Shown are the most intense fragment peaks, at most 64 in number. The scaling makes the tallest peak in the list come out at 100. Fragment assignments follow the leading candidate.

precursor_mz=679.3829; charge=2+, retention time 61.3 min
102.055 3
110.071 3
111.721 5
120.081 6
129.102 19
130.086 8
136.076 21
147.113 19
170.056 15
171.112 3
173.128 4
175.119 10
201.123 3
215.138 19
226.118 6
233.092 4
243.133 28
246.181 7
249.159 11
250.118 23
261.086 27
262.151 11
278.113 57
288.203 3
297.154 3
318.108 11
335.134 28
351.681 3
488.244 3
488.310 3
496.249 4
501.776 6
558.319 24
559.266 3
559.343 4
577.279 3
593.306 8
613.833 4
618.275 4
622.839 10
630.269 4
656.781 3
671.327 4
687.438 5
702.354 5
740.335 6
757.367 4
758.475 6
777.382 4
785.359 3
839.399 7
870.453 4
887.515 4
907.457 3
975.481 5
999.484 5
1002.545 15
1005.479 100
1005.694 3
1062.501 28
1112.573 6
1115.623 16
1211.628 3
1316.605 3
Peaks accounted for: 102.055 is immonium E | 129.102 is y1-18 | 130.086 is y1-17 | 147.113 is y1 | 215.138 is a2 | 243.133 is b2 | 246.181 is y2 | 488.310 is y4 | 501.776 is y9^2 | 558.319 is y10^2 | 559.343 is y5 | 613.833 is y11-18^2 | 622.839 is y11^2 | 671.327 is b6 | 687.438 is y6 | 758.475 is y7 | 870.453 is b8 | 887.515 is y8 | 999.484 is b9 | 1002.545 is y9 | 1112.573 is b10 | 1115.623 is y10
Putative peptide: LELDEAKAEIVK
Confidence: 0.99
PTMs: none; Monoisotopic mass: 1356.7500 Da; Share of listed intensity explained: 32%; Bonds covered: 11 of 11; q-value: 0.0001; Neutral mass: 1356.751 Da; Residues whose order the peaks leave open: none

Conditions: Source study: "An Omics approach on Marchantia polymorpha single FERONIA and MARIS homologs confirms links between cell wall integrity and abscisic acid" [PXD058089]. Sample: Marchantia polymorpha. Sample conditions: run type: fraction series; material: thallus with rhizoids; pooled conditions: Tak-1, Tak-2, Mpfer-1, Mpmri-1; extract: strong cation exchange fractionation; fraction: SCX fraction 7. Cleaved with trypsin. Peptides were fragmented with HCD and the spectra were recorded on Q Exactive Plus.